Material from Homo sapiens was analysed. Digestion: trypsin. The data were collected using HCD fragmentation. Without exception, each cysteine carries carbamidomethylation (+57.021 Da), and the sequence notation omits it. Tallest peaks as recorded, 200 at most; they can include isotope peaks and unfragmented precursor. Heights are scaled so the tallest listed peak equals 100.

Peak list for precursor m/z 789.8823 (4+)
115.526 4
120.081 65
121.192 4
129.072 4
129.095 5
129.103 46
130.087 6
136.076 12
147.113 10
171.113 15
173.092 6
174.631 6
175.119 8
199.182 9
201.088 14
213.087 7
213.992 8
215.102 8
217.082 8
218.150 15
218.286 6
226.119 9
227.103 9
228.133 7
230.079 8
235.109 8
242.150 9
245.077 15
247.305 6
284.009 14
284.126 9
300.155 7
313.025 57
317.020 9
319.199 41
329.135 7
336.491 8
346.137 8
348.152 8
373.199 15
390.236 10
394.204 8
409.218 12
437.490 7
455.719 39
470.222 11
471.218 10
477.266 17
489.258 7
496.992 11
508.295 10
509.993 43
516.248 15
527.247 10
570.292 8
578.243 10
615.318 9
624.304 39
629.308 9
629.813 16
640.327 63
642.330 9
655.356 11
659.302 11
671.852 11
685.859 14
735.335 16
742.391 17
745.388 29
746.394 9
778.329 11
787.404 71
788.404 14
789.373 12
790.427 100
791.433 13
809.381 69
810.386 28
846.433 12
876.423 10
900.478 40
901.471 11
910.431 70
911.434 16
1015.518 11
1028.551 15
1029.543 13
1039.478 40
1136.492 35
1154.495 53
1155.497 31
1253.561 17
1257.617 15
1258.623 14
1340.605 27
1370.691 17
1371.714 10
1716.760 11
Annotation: 147.113 y1+ +K; 218.150 y2+ +A; 319.199 y3+ +T; 390.236 y4+ +A; 477.266 y5+ +S; 624.304 y6+ +M(ox); 809.381 y8+ +GQ; 910.431 y9+ +T; 455.719 y9++; 1039.478 y10+ +E; 1154.495 y11+ +D; 1253.561 y12+ +V; 1340.605 y13+ +S; 470.222 b4+; 527.247 b5+ +G; 640.327 b6+ +L; 787.404 b7+ +F; 394.204 b7++; 900.478 b8+ +L; 1028.551 b9+ +Q; 1257.617 b11+ +DN; 629.308 b11++; 1370.691 b12+ +I; 685.859 b12++; 129.103 y1-H2O+; 130.087 y1-NH3+; 735.335 y7-NH3+; 745.388 y8-CH4SO+; 846.433 y9-CH4SO+; 1136.492 y11-H2O+; 226.119 b2-H2O+; 227.103 b2-NH3+; 171.113 internal GL; 173.092 internal AT; 201.088 internal AE; 213.087 internal DP; 215.102 internal VD; 217.082 internal DE-CO; 228.133 internal NI; 230.079 internal DN; 235.109 internal FS; 242.150 internal LQ; 245.077 internal DE; 284.126 internal PEG; 300.155 internal EGL; 471.218 internal LQDN; 120.081 F immonium; 746.394 y8-CH4SO+ isotope; 788.404 b7+ isotope; 810.386 y8+ isotope; 911.434 y9+ isotope; 1155.497 y11+ isotope; 1258.623 b11+ isotope
Best hit: KDPEGLFLQDNIVAEFSVDETGQM(ox)SATAK - very high
Mods: oxidation on M24 | Calculated monoisotopic mass: 3155.4969 Da | Error: +1.0 ppm | Share of listed intensity explained: 66% | Bond coverage: 20 of 28 | Measured neutral mass: 3155.500 Da | Residues the ladder does not order: K1-E4, D10-N11, V13-F16, G22-Q23